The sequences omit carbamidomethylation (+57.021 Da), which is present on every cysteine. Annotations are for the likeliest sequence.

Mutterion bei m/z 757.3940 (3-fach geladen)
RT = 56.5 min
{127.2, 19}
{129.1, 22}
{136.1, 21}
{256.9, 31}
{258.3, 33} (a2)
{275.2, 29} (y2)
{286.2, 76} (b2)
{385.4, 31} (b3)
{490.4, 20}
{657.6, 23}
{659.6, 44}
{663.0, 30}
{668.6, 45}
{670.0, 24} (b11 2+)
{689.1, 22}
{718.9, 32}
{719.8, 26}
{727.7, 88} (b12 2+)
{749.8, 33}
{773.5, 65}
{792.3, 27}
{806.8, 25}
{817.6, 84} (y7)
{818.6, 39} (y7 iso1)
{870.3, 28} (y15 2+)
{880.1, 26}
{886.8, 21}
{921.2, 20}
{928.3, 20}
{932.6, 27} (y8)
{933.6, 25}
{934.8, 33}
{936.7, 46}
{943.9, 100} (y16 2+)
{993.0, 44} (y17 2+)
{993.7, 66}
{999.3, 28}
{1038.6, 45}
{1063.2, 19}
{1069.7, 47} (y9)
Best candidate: VWVFKGEILEHDPMAQDKK
Confidence in the match: probable
Not ruled out: -
Modifications: none; Calculated monoisotopic mass: 2269.1565 Da; Matched intensity: 44%; Bond coverage: 7 of 18; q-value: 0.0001; Order taken from the database: V1-W2, K5-E10, P13-D17

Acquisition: The sample derives from Methylorubrum extorquens PA1. Recorded for this sample: strain: PA1; material: bacterial cells. The protein sample was treated with trypsin for digestion. Fragmentation by HCD; spectra measured on Orbitrap Fusion. Fragment masses are of low resolution, good to about 0.5 m/z.